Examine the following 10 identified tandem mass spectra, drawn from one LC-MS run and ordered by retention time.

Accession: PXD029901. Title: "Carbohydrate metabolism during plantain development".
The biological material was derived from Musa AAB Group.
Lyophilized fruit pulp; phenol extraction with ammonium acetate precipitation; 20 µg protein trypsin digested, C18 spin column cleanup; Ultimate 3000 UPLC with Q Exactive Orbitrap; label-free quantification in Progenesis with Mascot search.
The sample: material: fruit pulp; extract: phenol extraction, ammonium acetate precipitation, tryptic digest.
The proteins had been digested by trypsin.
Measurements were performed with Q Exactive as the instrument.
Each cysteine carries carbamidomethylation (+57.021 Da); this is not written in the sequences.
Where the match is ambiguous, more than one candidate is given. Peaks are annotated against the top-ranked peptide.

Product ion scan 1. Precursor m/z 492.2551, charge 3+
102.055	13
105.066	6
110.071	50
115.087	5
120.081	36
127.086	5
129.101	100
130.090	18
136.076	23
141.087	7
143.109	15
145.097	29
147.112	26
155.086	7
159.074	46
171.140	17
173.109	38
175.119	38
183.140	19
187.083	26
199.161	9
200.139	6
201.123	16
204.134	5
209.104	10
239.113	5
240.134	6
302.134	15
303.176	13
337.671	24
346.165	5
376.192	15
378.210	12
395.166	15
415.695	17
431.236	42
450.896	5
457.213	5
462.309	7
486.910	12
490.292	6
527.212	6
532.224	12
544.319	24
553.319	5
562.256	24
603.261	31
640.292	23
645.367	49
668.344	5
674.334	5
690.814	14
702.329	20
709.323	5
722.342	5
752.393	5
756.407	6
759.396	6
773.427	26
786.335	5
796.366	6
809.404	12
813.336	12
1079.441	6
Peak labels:
110.071,immonium H
159.074,a2
175.119,y1
302.134,b6++
303.176,y2
378.210,y6-H2O++
395.166,b4
415.695,b8++
431.236,y3
457.213,b9-H2O++
532.224,b5
544.319,y4
603.261,b6
645.367,y5
674.334,a7
702.329,b7
773.427,y6
Top hit: DAAHHAVQTIQQR (high)
Calculated monoisotopic mass: 1473.7437 Da
Error: -0.1 ppm
Explained intensity: 39%
Backbone bonds with an ion: 9 of 12
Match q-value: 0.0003
Order not shown by the fragments: D1-H4

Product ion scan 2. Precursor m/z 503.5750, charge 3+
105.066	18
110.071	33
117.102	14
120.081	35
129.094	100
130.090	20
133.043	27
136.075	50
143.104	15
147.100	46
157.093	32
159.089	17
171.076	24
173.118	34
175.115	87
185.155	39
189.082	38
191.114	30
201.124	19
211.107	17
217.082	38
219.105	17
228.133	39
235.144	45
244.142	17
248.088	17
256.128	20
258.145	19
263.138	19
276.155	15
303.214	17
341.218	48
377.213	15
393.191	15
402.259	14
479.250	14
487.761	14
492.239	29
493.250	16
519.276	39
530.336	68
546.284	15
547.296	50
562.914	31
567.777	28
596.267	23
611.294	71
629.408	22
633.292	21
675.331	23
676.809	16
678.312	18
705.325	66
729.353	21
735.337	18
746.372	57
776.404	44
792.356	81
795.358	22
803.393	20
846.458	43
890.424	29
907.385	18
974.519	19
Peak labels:
133.043,immonium C(cam)
303.214,y2
479.250,y9-NH3++
487.761,y9++
530.336,y5
567.777,y10++
611.294,y11++
629.408,y6
676.809,y12++
705.325,y13++
846.458,y8
974.519,y9
Top hit: VGMSCQGCVGAVKR (high)
Calculated monoisotopic mass: 1507.7058 Da
Error: -1.7 ppm
Explained intensity: 20%
Backbone bonds with an ion: 9 of 13
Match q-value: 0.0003
Order not shown by the fragments: G7-C8, G10-V12, K13-R14

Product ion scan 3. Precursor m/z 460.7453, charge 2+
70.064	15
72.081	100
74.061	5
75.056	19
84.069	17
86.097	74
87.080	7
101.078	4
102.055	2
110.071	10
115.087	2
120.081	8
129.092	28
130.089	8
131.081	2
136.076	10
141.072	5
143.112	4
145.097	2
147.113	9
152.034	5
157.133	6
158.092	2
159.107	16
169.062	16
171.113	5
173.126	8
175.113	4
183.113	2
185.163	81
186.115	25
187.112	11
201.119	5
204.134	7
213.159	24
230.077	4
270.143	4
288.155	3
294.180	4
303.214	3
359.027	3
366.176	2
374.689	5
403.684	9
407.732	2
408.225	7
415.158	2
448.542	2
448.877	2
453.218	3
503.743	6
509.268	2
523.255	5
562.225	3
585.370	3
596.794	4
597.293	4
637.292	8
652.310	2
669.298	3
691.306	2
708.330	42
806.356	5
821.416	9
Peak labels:
72.081,immonium V
86.097,immonium L/I
120.081,immonium F
147.113,y1
185.163,a2
213.159,b2
230.077,internal-ND
294.180,y2
408.225,y3
415.158,internal-ANDN
523.255,y4
637.292,y5
691.306,y6-NH3
708.330,y6
821.416,y7
Top hit: VLANDNFK (high)
Calculated monoisotopic mass: 919.4763 Da
Error: -0.3 ppm
Explained intensity: 54%
Backbone bonds with an ion: 7 of 7
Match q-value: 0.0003
Order not shown by the fragments: none

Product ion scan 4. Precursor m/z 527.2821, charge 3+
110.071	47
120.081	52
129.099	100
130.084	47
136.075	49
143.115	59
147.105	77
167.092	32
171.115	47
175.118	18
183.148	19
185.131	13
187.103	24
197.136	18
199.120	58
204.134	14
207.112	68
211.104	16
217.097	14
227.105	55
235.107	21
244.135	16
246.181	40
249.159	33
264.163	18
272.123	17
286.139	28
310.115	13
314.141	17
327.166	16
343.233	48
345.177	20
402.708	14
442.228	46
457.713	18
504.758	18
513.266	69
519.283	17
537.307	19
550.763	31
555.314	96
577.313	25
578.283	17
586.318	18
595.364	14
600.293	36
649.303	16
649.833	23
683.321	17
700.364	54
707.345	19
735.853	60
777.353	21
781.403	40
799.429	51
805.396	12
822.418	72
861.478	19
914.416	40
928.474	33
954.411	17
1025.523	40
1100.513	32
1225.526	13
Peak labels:
130.084,y1-NH3
246.181,y2
327.166,b3-H2O
343.233,y3
345.177,b3
442.228,b4
504.758,y9-NH3++
513.266,y9++
537.307,b5-H2O
555.314,b5
586.318,y5
700.364,y6
781.403,b7
799.429,y7
928.474,y8
1025.523,y9
Top hit: KSEPIPEVNNEPVK (high)
Calculated monoisotopic mass: 1578.8253 Da
Error: -0.5 ppm
Explained intensity: 31%
Backbone bonds with an ion: 9 of 13
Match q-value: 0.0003
Order not shown by the fragments: K1-E3, N10-E11, V13-K14

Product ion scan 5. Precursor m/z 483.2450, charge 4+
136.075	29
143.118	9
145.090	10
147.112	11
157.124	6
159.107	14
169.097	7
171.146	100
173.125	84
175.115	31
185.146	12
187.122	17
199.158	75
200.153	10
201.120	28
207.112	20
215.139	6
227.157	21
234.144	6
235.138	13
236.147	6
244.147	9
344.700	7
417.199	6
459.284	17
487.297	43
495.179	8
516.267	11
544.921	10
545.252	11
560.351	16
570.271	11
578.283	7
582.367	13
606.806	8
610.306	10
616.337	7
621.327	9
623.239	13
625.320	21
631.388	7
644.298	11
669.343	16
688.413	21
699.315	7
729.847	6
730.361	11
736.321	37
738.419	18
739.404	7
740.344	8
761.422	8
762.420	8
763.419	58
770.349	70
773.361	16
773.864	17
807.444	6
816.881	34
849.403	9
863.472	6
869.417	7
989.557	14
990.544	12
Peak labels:
171.146,a2
544.921,y16+++
545.252,y16+++ isotope
560.351,y5
621.327,y12++
631.388,y6
688.413,y7
729.847,y14++
736.321,b15++
773.361,y15++
773.864,y15++ isotope
816.881,y16++
869.417,b18-H2O++
989.557,y10
Top hit: VVVSSCGHDGPFGATGVKR (high)
Calculated monoisotopic mass: 1928.9527 Da
Error: -0.9 ppm
Explained intensity: 26%
Backbone bonds with an ion: 9 of 18
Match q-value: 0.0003
Order not shown by the fragments: C6-G7, H8-D9, G10-F12, G16-R19

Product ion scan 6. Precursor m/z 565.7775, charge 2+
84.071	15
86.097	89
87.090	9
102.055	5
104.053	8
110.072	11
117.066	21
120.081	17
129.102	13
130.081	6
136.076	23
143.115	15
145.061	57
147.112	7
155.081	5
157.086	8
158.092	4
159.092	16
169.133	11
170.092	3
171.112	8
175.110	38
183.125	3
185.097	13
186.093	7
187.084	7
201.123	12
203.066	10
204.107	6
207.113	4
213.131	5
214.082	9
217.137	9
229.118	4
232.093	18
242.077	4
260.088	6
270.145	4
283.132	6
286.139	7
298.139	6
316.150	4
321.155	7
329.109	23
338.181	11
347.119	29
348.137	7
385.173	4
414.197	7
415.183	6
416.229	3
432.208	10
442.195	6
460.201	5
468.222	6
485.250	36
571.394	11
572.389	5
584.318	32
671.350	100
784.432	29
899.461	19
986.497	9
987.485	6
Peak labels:
86.097,immonium L/I
117.066,a2
120.081,immonium F
136.076,immonium Y
145.061,b2
158.092,y1-NH3
201.123,internal-LS
203.066,internal-SD
214.082,b3-H2O
229.118,internal-DL
232.093,b3
242.077,internal-GSD-H2O
260.088,internal-GSD
298.139,internal-SDL-H2O
316.150,internal-SDL
321.155,y2-NH3
329.109,b4-H2O
338.181,y2
347.119,b4
432.208,a5
442.195,b5-H2O
460.201,b5
468.222,y3-NH3
485.250,y3
584.318,y4
671.350,y5
784.432,y6
899.461,y7
986.497,y8
Top hit: SGSDLSVFYR (high)
Calculated monoisotopic mass: 1129.5404 Da
Error: +0.1 ppm
Explained intensity: 67%
Backbone bonds with an ion: 7 of 9
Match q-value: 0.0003
Order not shown by the fragments: S1-G2, Y9-R10

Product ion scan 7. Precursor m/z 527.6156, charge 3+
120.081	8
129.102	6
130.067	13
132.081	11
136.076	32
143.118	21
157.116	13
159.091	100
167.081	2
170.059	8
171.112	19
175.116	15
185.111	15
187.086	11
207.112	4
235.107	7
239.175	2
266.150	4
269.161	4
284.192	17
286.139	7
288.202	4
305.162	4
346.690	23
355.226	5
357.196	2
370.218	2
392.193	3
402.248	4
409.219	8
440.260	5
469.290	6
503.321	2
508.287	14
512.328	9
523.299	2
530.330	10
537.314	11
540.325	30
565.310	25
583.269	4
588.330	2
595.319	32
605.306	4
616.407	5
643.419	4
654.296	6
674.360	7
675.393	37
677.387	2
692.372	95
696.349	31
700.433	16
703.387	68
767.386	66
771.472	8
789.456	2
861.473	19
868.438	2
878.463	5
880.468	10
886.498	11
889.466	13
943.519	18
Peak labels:
120.081,immonium F
136.076,immonium Y
143.118,internal-VA-CO
159.091,immonium W
171.112,internal-VA
175.116,y1
207.112,internal-AY-CO
235.107,internal-AY
305.162,y2-NH3
346.690,y6++
370.218,b3
392.193,y3-NH3
409.219,y3
469.290,b4
508.287,y4
512.328,a5
523.299,b5-NH3
540.325,b5
595.319,y5
674.360,y6-H2O
675.393,a6
692.372,y6
703.387,b6
861.473,a7
889.466,b7
Top hit: RNVVAYWPSVSFR (high)
Calculated monoisotopic mass: 1579.8259 Da
Error: -0.6 ppm
Explained intensity: 60%
Backbone bonds with an ion: 9 of 12
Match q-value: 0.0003
Order not shown by the fragments: R1-V3, S11-F12

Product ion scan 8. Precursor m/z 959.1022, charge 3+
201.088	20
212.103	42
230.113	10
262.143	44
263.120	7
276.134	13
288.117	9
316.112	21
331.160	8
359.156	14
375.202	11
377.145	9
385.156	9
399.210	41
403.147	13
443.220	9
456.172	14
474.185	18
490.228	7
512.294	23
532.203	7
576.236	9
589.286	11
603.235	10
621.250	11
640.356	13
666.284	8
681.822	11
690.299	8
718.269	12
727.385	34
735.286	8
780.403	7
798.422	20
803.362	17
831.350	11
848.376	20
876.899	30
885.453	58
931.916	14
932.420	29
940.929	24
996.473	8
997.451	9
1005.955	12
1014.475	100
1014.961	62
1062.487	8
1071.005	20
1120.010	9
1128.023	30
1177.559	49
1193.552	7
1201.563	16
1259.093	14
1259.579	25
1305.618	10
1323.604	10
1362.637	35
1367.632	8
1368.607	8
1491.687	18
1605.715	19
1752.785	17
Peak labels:
201.088,internal-AE
212.103,b3-H2O
230.113,b3
276.134,internal-FQ
288.117,internal-SAE
316.112,internal-AED
331.160,a4
359.156,b4
375.202,internal-FNL
377.145,internal-DFN
399.210,y3
403.147,internal-SAED
456.172,b5-H2O
474.185,b5
490.228,internal-DFNL
512.294,y4
589.286,y10++
603.235,b6-H2O
621.250,b6
640.356,y5
681.822,y12++
718.269,b7-NH3
727.385,y6
735.286,b7
780.403,y7-H2O
798.422,y7
803.362,y14++
831.350,b8-NH3
848.376,b8
876.899,y15++
885.453,y8
931.916,y16-H2O++
932.420,y16-NH3++
940.929,y16++
996.473,y9-H2O
1005.955,y17-NH3++
1014.475,y17++
1062.487,y18-NH3++
1071.005,y18++
1128.023,y19++
1177.559,y10
1201.563,y20++
1305.618,y11
1323.604,y22++
1362.637,y12
1491.687,y13
1605.715,y14
1752.785,y15
Top hit: ASAEDFNLFQFNEGQYESASQLHSR (high)
Calculated monoisotopic mass: 2874.2845 Da
Error: +0.1 ppm
Explained intensity: 80%
Backbone bonds with an ion: 19 of 24
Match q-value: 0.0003
Order not shown by the fragments: A1-A3, Y16-E17, H23-R25

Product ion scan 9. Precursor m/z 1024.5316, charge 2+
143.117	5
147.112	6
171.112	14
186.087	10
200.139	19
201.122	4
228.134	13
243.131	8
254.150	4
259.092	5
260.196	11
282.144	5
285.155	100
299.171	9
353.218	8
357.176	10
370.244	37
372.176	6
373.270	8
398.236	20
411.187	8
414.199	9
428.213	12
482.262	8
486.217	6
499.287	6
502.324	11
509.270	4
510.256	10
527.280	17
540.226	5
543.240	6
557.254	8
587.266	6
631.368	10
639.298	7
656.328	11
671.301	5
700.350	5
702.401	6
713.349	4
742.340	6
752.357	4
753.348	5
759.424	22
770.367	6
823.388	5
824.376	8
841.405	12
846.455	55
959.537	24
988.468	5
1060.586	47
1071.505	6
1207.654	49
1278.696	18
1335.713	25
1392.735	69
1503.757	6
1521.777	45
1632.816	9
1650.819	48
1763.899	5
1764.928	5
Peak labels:
143.117,a2
147.112,y1
171.112,b2
186.087,internal-AN
200.139,internal-NI-CO
201.122,internal-IS
228.134,internal-NI
243.131,internal-IE
259.092,internal-EE
260.196,y2
285.155,b3
299.171,internal-ANI
357.176,internal-NIE
370.244,a4
372.176,internal-IEE
398.236,b4
428.213,internal-ANIE
486.217,internal-NIEE
499.287,a5
502.324,y4
509.270,b5-H2O
510.256,b5-NH3
527.280,b5
631.368,y5
639.298,b6-NH3
656.328,b6
702.401,y6
713.349,b7
752.357,b8-H2O
753.348,b8-NH3
759.424,y7
770.367,b8
823.388,b9-H2O
824.376,b9-NH3
841.405,b9
846.455,y8
959.537,y9
988.468,b10
1060.586,y10
1071.505,b11-H2O
1207.654,y11
1278.696,y12
1335.713,y13
1392.735,y14
1503.757,y15-H2O
1521.777,y15
1632.816,y16-H2O
1650.819,y16
1763.899,y17
Top hit: VANIEEGGAFTISGAEEILK (high)
Calculated monoisotopic mass: 2047.0474 Da
Error: +0.6 ppm
Explained intensity: 90%
Backbone bonds with an ion: 17 of 19
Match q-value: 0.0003
Order not shown by the fragments: V1-A2, E17-I18

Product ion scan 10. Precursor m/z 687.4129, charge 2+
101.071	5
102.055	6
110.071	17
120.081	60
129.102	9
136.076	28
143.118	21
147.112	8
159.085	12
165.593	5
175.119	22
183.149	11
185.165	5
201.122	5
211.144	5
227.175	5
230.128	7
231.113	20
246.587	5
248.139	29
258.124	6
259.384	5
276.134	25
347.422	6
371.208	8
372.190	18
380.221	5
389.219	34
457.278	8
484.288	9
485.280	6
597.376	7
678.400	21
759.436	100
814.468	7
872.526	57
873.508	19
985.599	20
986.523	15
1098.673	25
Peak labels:
101.071,a1
120.081,immonium F
175.119,y1
183.149,internal-LP-CO
201.122,internal-SL
211.144,internal-LP
227.175,internal-LI
248.139,a2
258.124,b2-H2O
276.134,b2
371.208,b3-H2O
372.190,b3-NH3
380.221,y7++
389.219,b3
484.288,b4-H2O
485.280,b4-NH3
597.376,b5-H2O
678.400,p-H2O++
759.436,y7
872.526,y8
985.599,y9
Top hit: QFLILPSLLSSR (fairly high)
Calculated monoisotopic mass: 1372.8078 Da
Error: +2.5 ppm
Explained intensity: 67%
Backbone bonds with an ion: 5 of 11
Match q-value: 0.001
Order not shown by the fragments: Q1-F2, P6-S11